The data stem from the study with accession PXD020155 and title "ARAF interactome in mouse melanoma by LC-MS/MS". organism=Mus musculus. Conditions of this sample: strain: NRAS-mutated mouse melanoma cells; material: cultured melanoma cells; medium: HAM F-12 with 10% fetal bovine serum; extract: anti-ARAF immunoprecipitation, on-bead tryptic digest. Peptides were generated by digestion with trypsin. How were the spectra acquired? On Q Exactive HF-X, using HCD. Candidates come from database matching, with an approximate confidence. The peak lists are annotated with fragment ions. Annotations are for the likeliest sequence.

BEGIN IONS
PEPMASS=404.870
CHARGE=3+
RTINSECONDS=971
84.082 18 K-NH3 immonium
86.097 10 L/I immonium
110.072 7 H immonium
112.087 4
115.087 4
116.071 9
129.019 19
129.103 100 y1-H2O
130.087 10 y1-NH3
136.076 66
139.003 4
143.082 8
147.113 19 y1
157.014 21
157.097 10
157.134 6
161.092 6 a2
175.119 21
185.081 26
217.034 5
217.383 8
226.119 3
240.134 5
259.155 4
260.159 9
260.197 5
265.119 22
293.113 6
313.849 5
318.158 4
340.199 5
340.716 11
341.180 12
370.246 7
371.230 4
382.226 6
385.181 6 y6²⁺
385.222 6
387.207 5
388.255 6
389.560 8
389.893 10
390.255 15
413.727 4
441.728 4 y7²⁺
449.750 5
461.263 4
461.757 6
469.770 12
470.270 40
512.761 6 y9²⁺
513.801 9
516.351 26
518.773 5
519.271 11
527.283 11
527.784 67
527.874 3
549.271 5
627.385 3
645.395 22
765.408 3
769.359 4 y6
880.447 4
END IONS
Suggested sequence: STAALHQENNK (good, 90%)
Molecular formula: C49H81N17O19 | Monoisotopic mass: 1211.5895 Da | Intensity explained: 24% | Protein match: Filamin A-interacting protein 1-like (Filip1l, Q6P6L0) | Observed mass: 1211.588 Da | Order taken from the database: S1-T2, H6-N10